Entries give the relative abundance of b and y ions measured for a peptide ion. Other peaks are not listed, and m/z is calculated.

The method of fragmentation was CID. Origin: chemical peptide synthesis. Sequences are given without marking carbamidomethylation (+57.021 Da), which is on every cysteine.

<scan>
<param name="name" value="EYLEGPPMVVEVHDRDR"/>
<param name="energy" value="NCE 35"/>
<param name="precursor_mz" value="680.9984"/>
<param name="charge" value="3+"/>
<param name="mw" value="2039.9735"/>
<Mz>223.627 281.141 290.146 293.113 349.670 399.204 406.197 446.247 463.726 513.260 535.240 561.274 562.794 592.261 628.314 676.841 689.314 698.333 725.367 753.878 786.367 797.401 818.399 874.941 917.407 926.444 933.938 956.473 1016.476 1025.512 1115.544 1124.581 1506.748</Mz>
<I>2 2 1 21 1 2 19 6 12 13 28 4 9 27 12 2 2 2 390 999 6 3 500 209 1 3 13 2 1 1 1 2 1</I>
<assignment>"y3^2" "y4^2" "y2" "b2" "y5^2" "y6^2" "b3" "y3" "y7^2" "y8^2" "b4" "y4" "y9^2" "b5" "y10^2" "y11^2" "b6" "y5" "y12^2" "y13^2" "b7" "y6" "y14^2" "y15^2" "b8" "y7" "b16^2" "y16^2" "b9" "y8" "b10" "y9" "y13"</assignment>
</scan>

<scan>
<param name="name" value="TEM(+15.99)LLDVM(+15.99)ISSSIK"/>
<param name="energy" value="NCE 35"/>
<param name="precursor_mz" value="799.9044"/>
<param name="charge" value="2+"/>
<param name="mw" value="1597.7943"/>
<Mz>231.098 260.197 347.229 378.133 391.210 434.261 491.217 498.258 521.293 604.301 611.342 634.377 684.859 719.328 749.381 781.412 818.396 880.481 965.432 995.508 1078.516 1108.592 1165.548 1221.676 1252.580 1339.612 1368.711 1452.696</Mz>
<I>4 14 47 60 31 126 80 33 156 153 43 180 269 96 47 999 68 112 44 436 108 180 111 100 31 25 32 49</I>
<assignment>"b2" "y2" "y3" "b3" "y7^2" "y4" "b4" "y9^2" "y5" "b5" "y11^2" "y6" "y12^2" "b6" "y13^2" "y7" "b7" "y8" "b8" "y9" "b9" "y10" "b10" "y11" "b11" "b12" "y12" "b13"</assignment>
</scan>

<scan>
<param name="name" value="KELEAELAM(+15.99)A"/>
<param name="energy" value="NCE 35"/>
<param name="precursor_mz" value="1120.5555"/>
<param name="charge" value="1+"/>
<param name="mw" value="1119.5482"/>
<Mz>371.229 421.212 500.271 550.254 571.309 621.291 700.351 750.334 813.435 863.418 884.472 992.461 1031.508</Mz>
<I>18 8 32 7 88 33 226 17 508 29 999 24 560</I>
<assignment>"b3" "y4" "b4" "y5" "b5" "y6" "b6" "y7" "b7" "y8" "b8" "y9" "b9"</assignment>
</scan>

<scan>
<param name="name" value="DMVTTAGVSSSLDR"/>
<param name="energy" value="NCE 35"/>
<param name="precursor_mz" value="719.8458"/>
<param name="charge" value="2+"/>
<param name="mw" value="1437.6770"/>
<Mz>247.075 290.146 346.143 382.201 403.230 446.230 447.191 490.262 496.754 547.278 548.238 577.294 596.812 619.276 662.332 664.326 676.297 763.394 775.365 820.416 862.398 891.453 949.430 992.501 1036.462 1093.548 1149.546 1192.617 1264.573 1323.657</Mz>
<I>48 55 51 3 74 12 50 160 11 41 34 215 95 999 128 539 123 116 273 498 146 193 65 133 30 242 75 19 96 1</I>
<assignment>"b2" "y2" "b3" "y7^2" "y3" "y9^2" "b4" "y4" "y10^2" "y11^2" "b5" "y5" "y12^2" "b6" "y13^2" "y6" "b7" "y7" "b8" "y8" "b9" "y9" "b10" "y10" "b11" "y11" "b12" "y12" "b13" "y13"</assignment>
</scan>

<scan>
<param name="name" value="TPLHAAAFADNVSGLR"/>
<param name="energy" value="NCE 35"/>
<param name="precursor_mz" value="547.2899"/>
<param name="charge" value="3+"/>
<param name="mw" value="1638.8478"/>
<Mz>173.116 175.119 199.108 225.129 266.166 288.203 296.166 312.192 323.188 331.685 345.224 380.701 405.219 416.220 432.257 440.737 449.251 489.754 498.251 520.288 525.272 531.325 555.272 560.791 591.325 596.309 604.807 645.368 648.323 662.362 664.839 676.833 721.381 733.375 760.395 769.907 809.430 831.432 880.468 978.500 995.495 1049.537 1109.537 1120.575</Mz>
<I>3 25 10 4 7 24 7 8 19 16 180 42 109 63 999 132 19 69 210 49 54 163 85 16 95 270 674 92 172 86 44 22 23 66 104 10 88 43 120 5 28 1 20 1</I>
<assignment>"y3^2" "y1" "b2" "b4^2" "y5^2" "y2" "b6^2" "b3" "y6^2" "b7^2" "y3" "y7^2" "b8^2" "y8^2" "y4" "b9^2" "b4" "y9^2" "b10^2" "b5" "y10^2" "y5" "b11^2" "y11^2" "b6" "y12^2" "b12^2" "y6" "b13^2" "b7" "y13^2" "b14^2" "y14^2" "b15^2" "y7" "y15^2" "b8" "y8" "b9" "y9" "b10" "y10" "b11" "y11"</assignment>
</scan>

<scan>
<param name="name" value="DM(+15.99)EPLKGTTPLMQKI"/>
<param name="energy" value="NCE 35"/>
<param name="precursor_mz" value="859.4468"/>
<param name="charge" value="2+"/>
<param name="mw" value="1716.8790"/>
<Mz>260.197 263.070 388.255 392.112 394.186 466.268 489.165 495.234 519.296 543.760 558.826 600.302 602.249 615.368 632.380 663.894 665.823 728.416 729.433 730.344 787.365 793.899 801.933 830.480 888.413 931.528 988.550 989.461 1086.514 1116.645 1199.598 1229.729 1326.781 1330.638 1455.824 1458.697</Mz>
<I>8 4 11 9 3 23 7 2 10 5 4 28 14 247 8 40 4 999 116 31 18 64 176 32 8 8 51 53 10 16 24 5 18 29 1 30</I>
<assignment>"y2" "b2" "y3" "b3" "b7^2" "y8^2" "b4" "b9^2" "y4" "b10^2" "y10^2" "b11^2" "b5" "y11^2" "y5" "y12^2" "b12^2" "y13^2" "y6" "b6" "b7" "b14^2" "y14^2" "y7" "b8" "y8" "y9" "b9" "b10" "y10" "b11" "y11" "y12" "b12" "y13" "b13"</assignment>
</scan>

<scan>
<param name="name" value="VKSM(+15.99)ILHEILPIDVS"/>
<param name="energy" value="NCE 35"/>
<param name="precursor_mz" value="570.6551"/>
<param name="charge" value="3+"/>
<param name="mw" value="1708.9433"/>
<Mz>205.118 228.171 288.165 315.203 320.145 413.236 433.229 462.238 477.758 511.779 530.282 534.299 575.322 590.842 639.368 643.366 688.406 695.910 698.381 741.897 753.423 756.450 802.958 805.945 825.465 885.493 954.508 1022.552 1067.592 1180.676</Mz>
<I>7 2 1 1 3 6 3 6 4 4 20 18 1 61 13 2 4 71 6 4 999 5 288 2 4 1 2 1 1 4</I>
<assignment>"y2" "b2" "b5^2" "b3" "y3" "b7^2" "y4" "b4" "b8^2" "y9^2" "y5" "b9^2" "b5" "b10^2" "b11^2" "y6" "b6" "b12^2" "y12^2" "y13^2" "b13^2" "y7" "b14^2" "y14^2" "b7" "y8" "b8" "y9" "b9" "b10"</assignment>
</scan>

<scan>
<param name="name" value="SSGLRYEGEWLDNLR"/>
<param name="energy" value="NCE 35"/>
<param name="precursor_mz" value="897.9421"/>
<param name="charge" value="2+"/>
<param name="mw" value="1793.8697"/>
<Mz>288.203 345.177 397.196 402.246 473.243 490.228 501.278 517.273 566.275 583.267 630.357 639.809 664.341 697.323 725.857 754.344 782.399 793.384 810.886 810.910 816.436 850.405 854.426 945.479 979.448 1002.500 1131.543 1165.527 1278.611 1294.606 1393.638 1450.707 1507.681 1563.791 1620.765 1620.813</Mz>
<I>18 9 10 587 16 2 92 69 3 21 81 19 36 11 40 21 33 368 124 124 430 67 39 43 385 556 150 105 144 267 999 1 65 1 71 71</I>
<assignment>"y2" "b4" "b7^2" "y3" "y7^2" "b9^2" "b5" "y4" "y9^2" "b10^2" "y5" "b11^2" "b6" "b12^2" "y11^2" "b13^2" "y12^2" "b7" "b14^2" "y13^2" "y6" "b8" "y14^2" "y7" "b9" "y8" "y9" "b10" "b11" "y10" "b12" "y11" "b13" "y12" "b14" "y13"</assignment>
</scan>

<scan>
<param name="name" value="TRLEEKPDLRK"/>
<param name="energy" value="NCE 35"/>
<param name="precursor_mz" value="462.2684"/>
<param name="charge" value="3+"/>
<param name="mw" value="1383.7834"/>
<Mz>147.113 250.645 258.156 266.166 303.214 314.692 371.240 378.740 379.214 416.298 427.740 443.261 485.254 500.283 507.783 531.325 541.796 564.325 619.846 628.378 629.325 642.375 756.473 757.420 854.473 969.500</Mz>
<I>9 39 47 1 7 600 39 223 223 354 51 272 365 518 6 89 5 32 46 810 999 2 5 273 1 35</I>
<assignment>"y1" "b4^2" "b2" "y4^2" "y2" "y5^2" "b3" "y6^2" "b6^2" "y3" "b7^2" "y7^2" "b8^2" "b4" "y8^2" "y4" "b9^2" "y9^2" "b10^2" "y5" "b5" "y10^2" "y6" "b6" "b7" "b8"</assignment>
</scan>

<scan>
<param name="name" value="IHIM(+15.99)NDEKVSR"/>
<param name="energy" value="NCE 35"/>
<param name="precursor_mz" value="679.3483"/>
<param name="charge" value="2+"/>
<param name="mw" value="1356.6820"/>
<Mz>251.150 262.151 313.160 361.219 364.234 367.196 370.673 435.195 489.314 497.735 499.242 511.270 554.277 592.292 618.357 622.806 625.313 733.384 740.340 847.427 869.382 994.462 997.477 1096.546 1107.546 1183.578 1244.605</Mz>
<I>463 86 32 68 334 18 18 20 130 38 72 65 426 148 330 999 460 98 153 214 125 361 34 148 719 218 8</I>
<assignment>"b2" "y2" "b5^2" "y3" "b3" "y6^2" "b6^2" "b7^2" "y4" "y8^2" "b8^2" "b4" "y9^2" "b10^2" "y5" "y10^2" "b5" "y6" "b6" "y7" "b7" "y8" "b8" "b9" "y9" "b10" "y10"</assignment>
</scan>

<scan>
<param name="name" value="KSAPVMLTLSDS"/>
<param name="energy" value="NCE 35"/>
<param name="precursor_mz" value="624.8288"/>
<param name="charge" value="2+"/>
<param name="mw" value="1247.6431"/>
<Mz>216.134 221.077 287.171 308.109 364.212 384.224 414.736 421.193 471.278 483.293 514.794 522.241 572.308 614.333 635.325 727.417 766.365 828.465 865.434 941.549 962.486 1028.581 1033.523 1120.555 1143.608</Mz>
<I>15 63 68 114 5 8 16 121 57 214 73 627 548 240 114 999 196 281 7 400 156 215 27 127 24</I>
<assignment>"b2" "y2" "b3" "y3" "b7^2" "b4" "b8^2" "y4" "b9^2" "b5" "b10^2" "y5" "b11^2" "b6" "y6" "b7" "y7" "b8" "y8" "b9" "y9" "b10" "y10" "y11" "b11"</assignment>
</scan>

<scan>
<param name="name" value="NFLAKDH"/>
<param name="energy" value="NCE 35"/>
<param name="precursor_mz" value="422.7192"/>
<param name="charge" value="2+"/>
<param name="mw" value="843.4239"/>
<Mz>156.077 262.119 271.104 292.164 345.184 365.698 375.203 399.199 446.240 470.236 574.335 583.320 689.362 730.388</Mz>
<I>56 339 69 43 23 248 341 131 40 545 11 999 72 18</I>
<assignment>"y1" "b2" "y2" "y5^2" "b6^2" "y6^2" "b3" "y3" "b4" "y4" "b5" "y5" "b6" "y6"</assignment>
</scan>

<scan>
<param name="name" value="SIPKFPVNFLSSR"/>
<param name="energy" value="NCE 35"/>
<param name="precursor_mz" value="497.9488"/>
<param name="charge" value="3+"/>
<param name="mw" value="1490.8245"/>
<Mz>175.095 175.119 201.123 231.637 262.151 287.173 298.176 305.171 335.700 349.183 362.193 385.234 411.727 426.271 442.255 460.253 462.267 515.790 533.788 572.332 573.340 597.835 609.336 615.848 646.362 659.364 670.392 702.904 723.378 769.461 883.504 919.500 1030.572 1066.568</Mz>
<I>3 3 86 1 4 1 1 5 3 20 26 7 2 2 5 6 21 22 1 21 4 4 10 5 999 1 1 1 8 6 3 1 1 1</I>
<assignment>"y3^2" "y1" "b2" "y4^2" "y2" "b5^2" "b3" "y5^2" "b6^2" "y3" "y6^2" "b7^2" "y7^2" "b4" "b8^2" "y8^2" "y4" "b9^2" "y9^2" "b10^2" "b5" "y10^2" "y5" "b11^2" "y11^2" "b12^2" "b6" "y12^2" "y6" "b7" "b8" "y8" "b9" "y9"</assignment>
</scan>

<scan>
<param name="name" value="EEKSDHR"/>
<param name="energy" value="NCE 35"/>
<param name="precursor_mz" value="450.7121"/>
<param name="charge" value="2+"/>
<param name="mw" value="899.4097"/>
<Mz>175.119 237.613 259.092 295.127 312.178 321.670 363.656 386.191 387.187 427.205 474.219 514.237 589.246 642.332 726.305 771.374</Mz>
<I>78 5 11 32 999 59 18 193 73 63 12 90 574 27 44 20</I>
<assignment>"y1" "b4^2" "b2" "b5^2" "y2" "y5^2" "b6^2" "y6^2" "b3" "y3" "b4" "y4" "b5" "y5" "b6" "y6"</assignment>
</scan>